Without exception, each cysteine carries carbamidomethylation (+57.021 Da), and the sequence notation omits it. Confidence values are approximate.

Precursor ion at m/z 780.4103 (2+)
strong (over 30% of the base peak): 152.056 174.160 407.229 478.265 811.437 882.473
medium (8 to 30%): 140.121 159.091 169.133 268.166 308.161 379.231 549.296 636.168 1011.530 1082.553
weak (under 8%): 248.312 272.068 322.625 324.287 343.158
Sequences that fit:
* [Gln->pyro-Glu]-QVPVAAEAPAAAAAPSR (confidence 90%)
Molecular formula: C68H110N20O22; Error: -2.8 ppm; Matched intensity: 64%; Protein match: MATH domain-containing protein (pqn-87, G2HK03); Residues: 1227-1243; Organism: Caenorhabditis elegans; Neutral mass: 1558.806 Da
What each peak is: internal PVA (268.166); b3 (308.161); internal AAEA (343.158); a4 (379.231); b4 (407.229); b5 (478.265); b6 (549.296); y9 (811.437); y10 (882.473); y11 (1011.530); y12 (1082.553)

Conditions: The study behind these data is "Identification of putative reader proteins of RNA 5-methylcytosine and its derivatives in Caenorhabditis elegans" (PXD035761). Taxon: Caenorhabditis elegans. Proteolytic enzyme: trypsin. Note that the instrument was Q Exactive. Note that fragments of known charge are reported as if singly charged.